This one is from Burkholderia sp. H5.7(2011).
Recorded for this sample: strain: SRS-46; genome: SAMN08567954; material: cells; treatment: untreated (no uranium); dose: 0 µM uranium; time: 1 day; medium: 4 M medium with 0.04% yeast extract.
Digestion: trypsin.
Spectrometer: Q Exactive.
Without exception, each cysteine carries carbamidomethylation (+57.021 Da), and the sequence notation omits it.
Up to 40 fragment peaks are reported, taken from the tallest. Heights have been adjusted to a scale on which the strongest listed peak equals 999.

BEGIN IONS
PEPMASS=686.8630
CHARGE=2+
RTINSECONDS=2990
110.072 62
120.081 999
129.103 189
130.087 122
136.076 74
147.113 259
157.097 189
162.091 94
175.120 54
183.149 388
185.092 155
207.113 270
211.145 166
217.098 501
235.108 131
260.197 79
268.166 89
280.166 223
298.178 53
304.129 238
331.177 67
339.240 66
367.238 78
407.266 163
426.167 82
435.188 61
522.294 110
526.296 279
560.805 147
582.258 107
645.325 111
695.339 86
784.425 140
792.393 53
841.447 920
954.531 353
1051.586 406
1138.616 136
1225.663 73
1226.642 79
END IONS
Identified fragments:
y(1)	147.11
y(2)	260.20
y(3)	407.27
y(4)	522.29
y(6)	784.43
y(7)	841.45
y(8)	954.53
y(9)	1051.59
y(9)^2+	526.30
y(10)	1138.62
b(2)	235.11
y(1)-H2O	129.10
y(1)-NH3	130.09
y(10)-H2O^2+	560.81
b(2)-H2O	217.10
b(3)-H2O	304.13
a(2)	207.11
GV internal	157.10
PL-CO internal	183.15
SP internal	185.09
PL internal	211.15
PLG internal	268.17
SPL-H2O internal	280.17
SPL internal	298.18
PLGV internal	367.24
YDF internal	426.17
GVYD internal	435.19
PLGVYD internal	645.33
immonium F	120.08
immonium Y	136.08
Peptide call: FSSPLGVYDFIK (confidence 99%)
Modified residues: none
Precursor error: +2.9 ppm
Matched intensity: 91%
Bond coverage: 9 of 11
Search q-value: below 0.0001
Measured neutral mass: 1371.711 Da